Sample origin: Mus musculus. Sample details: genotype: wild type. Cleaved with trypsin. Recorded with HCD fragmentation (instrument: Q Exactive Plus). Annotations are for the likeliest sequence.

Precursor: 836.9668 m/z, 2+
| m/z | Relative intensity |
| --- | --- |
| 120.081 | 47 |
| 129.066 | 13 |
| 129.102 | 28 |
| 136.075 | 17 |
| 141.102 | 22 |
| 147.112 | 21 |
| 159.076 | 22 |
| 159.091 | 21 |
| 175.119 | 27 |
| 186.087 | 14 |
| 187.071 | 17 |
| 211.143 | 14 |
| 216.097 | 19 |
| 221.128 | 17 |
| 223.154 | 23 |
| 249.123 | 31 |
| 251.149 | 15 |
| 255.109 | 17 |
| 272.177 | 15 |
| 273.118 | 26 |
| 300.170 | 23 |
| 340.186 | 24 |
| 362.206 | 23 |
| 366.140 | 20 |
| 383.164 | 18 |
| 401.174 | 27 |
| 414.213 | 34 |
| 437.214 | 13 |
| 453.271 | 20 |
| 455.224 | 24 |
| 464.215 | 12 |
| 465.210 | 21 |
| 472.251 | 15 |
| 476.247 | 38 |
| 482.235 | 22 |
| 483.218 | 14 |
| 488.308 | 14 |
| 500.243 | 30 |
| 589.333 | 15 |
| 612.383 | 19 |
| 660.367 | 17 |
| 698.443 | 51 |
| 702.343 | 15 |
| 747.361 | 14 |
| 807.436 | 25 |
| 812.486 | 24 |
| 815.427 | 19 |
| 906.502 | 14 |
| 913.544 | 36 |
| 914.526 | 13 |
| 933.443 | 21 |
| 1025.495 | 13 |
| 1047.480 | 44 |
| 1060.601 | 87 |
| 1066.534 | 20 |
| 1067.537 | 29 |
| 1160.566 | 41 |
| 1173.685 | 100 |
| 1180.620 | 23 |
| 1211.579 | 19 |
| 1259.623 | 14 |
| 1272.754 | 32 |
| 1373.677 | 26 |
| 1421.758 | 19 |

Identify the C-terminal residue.
K, that is, lysine.

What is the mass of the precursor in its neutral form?
Taking the proton mass 1.00728 off the m/z and then multiplying by 2 gives 1671.919 Da.

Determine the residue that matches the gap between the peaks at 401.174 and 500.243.
Measured gap 99.069 versus residue mass 99.068: a match to valine (V).

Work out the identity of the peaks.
{"immonium F": 120.08, "b(2)": 129.07, "y(1)-H2O": 129.10, "y(1)": 147.11, "b(3)": 186.09, "b(4)-H2O": 255.11, "b(4)": 273.12, "int. PLE": 340.19, "int. IFT": 362.21, "b(5)-H2O": 383.16, "b(5)": 401.17, "int. PLEI": 453.27, "a(6)": 472.25, "int. IFTN": 476.25, "b(6)-H2O": 482.24, "b(6)-NH3": 483.22, "y(4)": 488.31, "b(6)": 500.24, "y(6)": 698.44, "y(7)": 812.49, "y(9)": 1060.60, "y(10)": 1173.69, "y(11)": 1272.75}

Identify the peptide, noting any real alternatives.
AGGSQVIFTNPLEIVK
Est. probability: 99%
Close rivals: -

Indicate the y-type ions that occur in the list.
y1, y4, y6, y7, y9, y10 and y11.